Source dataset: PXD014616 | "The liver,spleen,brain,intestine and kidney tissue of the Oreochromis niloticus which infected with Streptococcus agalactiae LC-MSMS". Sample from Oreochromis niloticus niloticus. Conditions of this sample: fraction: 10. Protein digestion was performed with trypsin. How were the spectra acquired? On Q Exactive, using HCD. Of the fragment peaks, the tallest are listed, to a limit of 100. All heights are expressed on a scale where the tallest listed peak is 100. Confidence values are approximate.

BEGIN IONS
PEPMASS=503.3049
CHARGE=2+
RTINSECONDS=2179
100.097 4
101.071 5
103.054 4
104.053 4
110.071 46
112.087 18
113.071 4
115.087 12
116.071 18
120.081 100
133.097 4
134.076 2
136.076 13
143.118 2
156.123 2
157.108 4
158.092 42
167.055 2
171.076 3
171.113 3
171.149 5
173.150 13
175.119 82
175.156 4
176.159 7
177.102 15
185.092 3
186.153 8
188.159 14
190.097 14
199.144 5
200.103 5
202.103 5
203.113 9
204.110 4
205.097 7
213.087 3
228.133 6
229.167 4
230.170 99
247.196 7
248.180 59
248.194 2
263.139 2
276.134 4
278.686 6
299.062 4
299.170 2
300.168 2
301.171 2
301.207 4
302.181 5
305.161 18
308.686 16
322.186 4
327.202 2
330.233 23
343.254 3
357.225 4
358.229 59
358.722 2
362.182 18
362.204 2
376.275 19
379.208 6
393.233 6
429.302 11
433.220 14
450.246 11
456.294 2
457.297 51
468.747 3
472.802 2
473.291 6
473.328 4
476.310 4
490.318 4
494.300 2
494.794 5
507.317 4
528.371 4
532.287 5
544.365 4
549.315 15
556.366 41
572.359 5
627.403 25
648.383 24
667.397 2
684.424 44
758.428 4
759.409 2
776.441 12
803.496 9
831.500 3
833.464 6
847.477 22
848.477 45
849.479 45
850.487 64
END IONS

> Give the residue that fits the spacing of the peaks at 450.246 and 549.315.
The gap amounts to 99.069; the matching residue is valine (V) at residue mass 99.068.

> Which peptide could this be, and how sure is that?
[+229.1629]-QVVAGFR
Est. probability: 0.99
Other contenders: none

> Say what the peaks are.
101.071 Imm-Q | 112.087 Imm-R-NH3 | 120.081 Imm-F | 143.118 internal VA-CO | 157.108 y1-H2O | 158.092 y1-NH3 | 171.113 internal VA | 171.149 internal VV-CO | 175.119 y1 | 177.102 internal GF-CO | 199.144 internal VV | 205.097 internal GF | 228.133 internal VAG | 230.170 intact tag | 276.134 internal AGF | 305.161 y2-NH3 | 322.186 y2 | 327.202 internal VVAG | 330.233 a1 | 358.229 b1 | 362.182 y3-NH3 | 379.208 y3 | 429.302 a2 | 433.220 y4-NH3 | 450.246 y4 | 457.297 b2 | 494.300 precursor-H2O^2 | 494.794 precursor-NH3^2 | 528.371 a3 | 532.287 y5-NH3 | 549.315 y5 | 556.366 b3 | 627.403 b4 | 648.383 y6 | 667.397 b5-NH3 | 684.424 b5 | 803.496 a6 | 831.500 b6

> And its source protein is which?
Kininogen-1 (kng1, I3JNT9), residues 194 to 200.

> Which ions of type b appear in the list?
b1, b2, b3, b4, b5 and b6.

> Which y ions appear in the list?
y1, y2, y3, y4, y5 and y6.